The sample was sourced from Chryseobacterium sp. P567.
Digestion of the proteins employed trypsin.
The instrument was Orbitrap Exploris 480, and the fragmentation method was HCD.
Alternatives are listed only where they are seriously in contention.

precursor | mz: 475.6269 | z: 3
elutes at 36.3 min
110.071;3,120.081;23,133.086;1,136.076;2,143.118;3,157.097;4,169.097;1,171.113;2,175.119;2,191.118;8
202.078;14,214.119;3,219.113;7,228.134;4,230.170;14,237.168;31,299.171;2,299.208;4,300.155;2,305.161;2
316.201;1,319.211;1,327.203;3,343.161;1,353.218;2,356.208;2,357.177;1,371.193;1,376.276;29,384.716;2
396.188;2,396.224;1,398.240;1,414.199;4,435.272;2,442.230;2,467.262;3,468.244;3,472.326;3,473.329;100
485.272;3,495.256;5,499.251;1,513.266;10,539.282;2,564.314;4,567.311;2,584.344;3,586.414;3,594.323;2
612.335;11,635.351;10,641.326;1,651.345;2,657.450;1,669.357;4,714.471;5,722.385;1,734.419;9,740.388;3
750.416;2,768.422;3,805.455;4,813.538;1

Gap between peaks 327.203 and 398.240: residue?
Observed difference: 71.037. Matching residue: alanine (A). Residue mass: 71.037.

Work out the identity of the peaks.
473.329  y2
237.168  y2^2
376.276  y1
230.170  intact tag
612.335  b7
513.266  b6
495.256  b6-H2O
714.471  y5
299.208  a4
157.097  b2
228.134  int. GGL
584.344  a7
586.414  y3
768.422  b9
485.272  a6
143.118  int. GL-CO
214.119  b3
327.203  b4
299.171  int. GGLA
594.323  b7-H2O
300.155  int. LAD
171.113  int. GL
750.416  b9-H2O
398.240  b5
357.177  int. GLAD
813.538  y6
657.450  y4
371.193  int. DVVG

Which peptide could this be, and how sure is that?
VGGLADVVGALPK(tmt)
Certainty: firm, 99%

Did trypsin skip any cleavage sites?
None present.

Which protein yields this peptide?
Glycogen synthase (glgA, A0AAD0YUX1, Chryseobacterium indologenes), residues 16 to 28; it is shared, with other genes numbering 1.

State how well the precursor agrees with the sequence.
m/z calculated: 475.6273. Resulting error: -0.9 ppm.